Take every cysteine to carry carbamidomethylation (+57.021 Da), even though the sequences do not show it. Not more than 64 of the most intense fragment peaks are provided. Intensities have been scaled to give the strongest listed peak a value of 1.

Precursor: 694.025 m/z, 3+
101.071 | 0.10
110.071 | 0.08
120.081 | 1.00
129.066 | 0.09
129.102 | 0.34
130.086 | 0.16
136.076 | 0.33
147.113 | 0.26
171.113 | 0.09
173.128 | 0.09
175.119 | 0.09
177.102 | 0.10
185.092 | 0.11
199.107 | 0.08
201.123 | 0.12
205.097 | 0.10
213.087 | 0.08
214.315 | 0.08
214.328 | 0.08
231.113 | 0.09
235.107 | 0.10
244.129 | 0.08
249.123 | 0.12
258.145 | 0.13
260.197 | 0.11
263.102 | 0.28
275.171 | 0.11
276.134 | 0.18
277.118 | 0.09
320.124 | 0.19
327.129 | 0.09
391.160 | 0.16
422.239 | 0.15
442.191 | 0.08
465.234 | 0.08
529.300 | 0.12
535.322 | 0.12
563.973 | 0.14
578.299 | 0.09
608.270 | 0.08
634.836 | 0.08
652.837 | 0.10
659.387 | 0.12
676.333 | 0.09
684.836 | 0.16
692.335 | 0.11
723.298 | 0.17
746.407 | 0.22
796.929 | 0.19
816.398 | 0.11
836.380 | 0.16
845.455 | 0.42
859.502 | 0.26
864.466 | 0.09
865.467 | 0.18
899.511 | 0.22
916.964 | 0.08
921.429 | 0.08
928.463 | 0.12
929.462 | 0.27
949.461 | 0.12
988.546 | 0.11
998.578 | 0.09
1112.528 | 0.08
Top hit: AGFDPTGADLHVGHAVLFQK
Match confidence: near certain, 99%
Also possible: -
PTMs: none | Formula: C95H142N26O27 | Share of listed intensity explained: 45% | Bonds covered: 11 of 19 | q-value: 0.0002 | Neutral mass: 2079.053 Da | Order not shown by the fragments: A1-G2, G7-H11, G13-V16
Explained peaks:
mz,ion
101.071,a2
110.071,imm(H)
120.081,imm(F)
129.066,b2
129.102,y1-18
130.086,y1-17
147.113,y1
258.145,y2-17
275.171,y2
276.134,b3
320.124,int. GFD
391.160,b4
422.239,y3
442.191,int. PTGAD
535.322,y4
746.407,y14^2+
796.929,y15^2+
845.455,y16^2+
899.511,y8
998.578,y9

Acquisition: Sample details: organism: microbial mat metagenome (Epsilon- and Gammaproteobacteria); material: filamentous microbial biofilm; setting: shallow-water marine gas vent, about 3 m depth; extract: total protein, Laemmli buffer and urea, in-gel trypsin digest; method: label-free nanoLC-MS/MS, C18, Q Exactive HF, data-dependent acquisition. The sample was digested using trypsin.